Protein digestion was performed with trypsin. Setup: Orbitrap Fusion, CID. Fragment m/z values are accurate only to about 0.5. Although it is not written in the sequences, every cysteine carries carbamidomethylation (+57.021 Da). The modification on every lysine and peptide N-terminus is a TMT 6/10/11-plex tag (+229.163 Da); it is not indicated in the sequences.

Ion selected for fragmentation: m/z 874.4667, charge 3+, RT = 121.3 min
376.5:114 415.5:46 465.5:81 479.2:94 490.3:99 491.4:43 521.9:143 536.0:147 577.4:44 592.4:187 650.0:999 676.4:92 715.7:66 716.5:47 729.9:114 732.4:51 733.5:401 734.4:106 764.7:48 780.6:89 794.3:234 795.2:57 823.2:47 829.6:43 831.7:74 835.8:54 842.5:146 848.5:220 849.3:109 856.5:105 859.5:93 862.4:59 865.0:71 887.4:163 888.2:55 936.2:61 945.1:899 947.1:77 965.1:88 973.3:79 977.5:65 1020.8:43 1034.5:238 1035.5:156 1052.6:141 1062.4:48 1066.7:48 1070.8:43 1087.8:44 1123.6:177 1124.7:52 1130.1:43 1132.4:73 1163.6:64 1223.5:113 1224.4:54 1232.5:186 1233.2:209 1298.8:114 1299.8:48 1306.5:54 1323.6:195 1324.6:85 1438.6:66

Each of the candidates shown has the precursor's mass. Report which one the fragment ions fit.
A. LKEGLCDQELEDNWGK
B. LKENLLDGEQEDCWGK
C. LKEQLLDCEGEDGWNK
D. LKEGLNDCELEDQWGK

Option C, LKEQLLDCEGEDGWNK. The matched b and y ions number 10 for A, 5 for B, 26 for C and 6 for D.

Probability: 0.99
Peak labels: b3++ = 415.5; b4++ = 479.2; y2 = 490.3; y2 iso1 = 491.4; b5++ = 536.0; b6++ = 592.4; b7++ = 650.0; y3 = 676.4; b8++ = 729.9; y4 = 733.5; y4 iso1 = 734.4; b9++ = 794.3; b10++ = 823.2; b3 = 829.6; y5 = 848.5; b11++ = 887.4; b12-H2O++ = 936.2; b12++ = 945.1; y6 = 977.5; y7 = 1034.5; y7 iso1 = 1035.5; b14++ = 1066.7; b5 = 1070.8; b15++ = 1123.6; y8 = 1163.6; b7 = 1298.8; b7 iso1 = 1299.8; y9-NH3 = 1306.5; y9 = 1323.6; y9 iso1 = 1324.6; y10 = 1438.6